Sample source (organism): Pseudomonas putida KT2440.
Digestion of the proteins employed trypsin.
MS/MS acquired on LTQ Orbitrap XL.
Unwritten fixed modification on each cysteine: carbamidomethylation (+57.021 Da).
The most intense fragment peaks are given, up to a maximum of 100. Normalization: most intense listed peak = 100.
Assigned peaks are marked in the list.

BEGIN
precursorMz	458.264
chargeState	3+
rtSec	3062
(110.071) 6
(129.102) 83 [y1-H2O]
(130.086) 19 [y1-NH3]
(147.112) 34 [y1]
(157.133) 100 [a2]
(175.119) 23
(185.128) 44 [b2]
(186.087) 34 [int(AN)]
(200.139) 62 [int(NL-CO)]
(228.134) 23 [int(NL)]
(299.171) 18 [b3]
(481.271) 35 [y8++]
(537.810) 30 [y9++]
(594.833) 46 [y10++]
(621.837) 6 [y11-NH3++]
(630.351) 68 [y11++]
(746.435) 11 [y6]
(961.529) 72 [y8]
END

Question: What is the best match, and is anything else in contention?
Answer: LANLSQDDKLKK
Probability correct: 99%
Next best: n/a

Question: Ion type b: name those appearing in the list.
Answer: b2 and b3.

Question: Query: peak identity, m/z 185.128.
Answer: Ion b2 is the peak at m/z 185.128: the first 2 residues (LA), charge 1+.

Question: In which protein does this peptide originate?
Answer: Transcriptional regulator MvaT, P16 subunit (PP_1366, Q88N50), residues 21 to 32.

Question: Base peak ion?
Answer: You are looking at a2 at m/z 157.133, which corresponds to the first 2 residues (LA), charge 1+, minus CO.